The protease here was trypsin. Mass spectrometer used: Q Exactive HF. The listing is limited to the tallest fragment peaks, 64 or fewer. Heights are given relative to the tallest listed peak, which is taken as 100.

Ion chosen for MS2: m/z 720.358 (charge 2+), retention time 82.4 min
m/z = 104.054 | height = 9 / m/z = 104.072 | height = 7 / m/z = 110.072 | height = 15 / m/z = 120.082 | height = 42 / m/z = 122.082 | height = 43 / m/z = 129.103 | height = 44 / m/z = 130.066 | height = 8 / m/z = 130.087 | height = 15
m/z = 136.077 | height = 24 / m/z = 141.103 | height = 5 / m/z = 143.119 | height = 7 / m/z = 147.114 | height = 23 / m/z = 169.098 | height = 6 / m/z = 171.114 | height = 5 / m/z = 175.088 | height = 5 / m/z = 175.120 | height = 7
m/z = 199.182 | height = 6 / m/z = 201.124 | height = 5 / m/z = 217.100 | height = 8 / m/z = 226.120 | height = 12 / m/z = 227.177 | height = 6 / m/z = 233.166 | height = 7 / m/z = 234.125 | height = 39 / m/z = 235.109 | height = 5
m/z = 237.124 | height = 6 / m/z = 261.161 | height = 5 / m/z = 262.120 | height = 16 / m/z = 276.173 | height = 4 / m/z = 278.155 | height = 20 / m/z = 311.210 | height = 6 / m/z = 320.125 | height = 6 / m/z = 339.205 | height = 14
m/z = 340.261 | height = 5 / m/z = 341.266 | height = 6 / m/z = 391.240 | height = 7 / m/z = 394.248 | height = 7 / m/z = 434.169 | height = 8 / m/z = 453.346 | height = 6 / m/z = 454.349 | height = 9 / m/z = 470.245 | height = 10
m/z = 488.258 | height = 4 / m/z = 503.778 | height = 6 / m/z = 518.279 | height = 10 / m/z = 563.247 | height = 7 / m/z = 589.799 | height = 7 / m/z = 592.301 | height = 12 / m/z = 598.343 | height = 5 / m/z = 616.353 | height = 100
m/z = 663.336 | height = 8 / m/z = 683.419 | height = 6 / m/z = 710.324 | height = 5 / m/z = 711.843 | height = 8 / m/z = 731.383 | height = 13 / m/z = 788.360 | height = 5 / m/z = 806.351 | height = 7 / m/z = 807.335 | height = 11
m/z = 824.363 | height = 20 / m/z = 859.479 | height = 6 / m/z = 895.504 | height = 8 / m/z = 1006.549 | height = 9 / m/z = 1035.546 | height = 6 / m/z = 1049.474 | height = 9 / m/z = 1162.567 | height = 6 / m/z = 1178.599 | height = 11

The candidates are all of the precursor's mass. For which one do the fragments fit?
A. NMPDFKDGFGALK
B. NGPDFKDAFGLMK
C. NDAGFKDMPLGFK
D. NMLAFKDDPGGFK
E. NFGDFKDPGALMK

E, peptide NFGDFKDPGALMK.

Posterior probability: 0.99
Peak annotations: 147.114: y1 +K; 278.155: y2 +M; 391.240: y3 +L; 616.353: y6 +PGA; 731.383: y7 +D; 859.479: y8 +K; 1006.549: y9 +F; 503.778: y9²⁺; 1178.599: y11 +GD; 589.799: y11²⁺; 663.336: y12²⁺ +F; 262.120: b2 +NF; 434.169: b4 +GD; 824.363: b7 +FKD; 1049.474: b10 +PGA; 1162.567: b11 +L; 129.103: y1-H2O; 130.087: y1-NH3; 806.351: b7-H2O; 807.335: b7-NH3; 234.125: a2; 711.843: precursor-NH3²⁺; 226.120: PGA internal; 276.173: FK internal; 320.125: FGD internal; 339.205: PGAL internal; 470.245: PGALM internal; 488.258: FKDP internal; 104.054: Imm-M; 120.082: Imm-F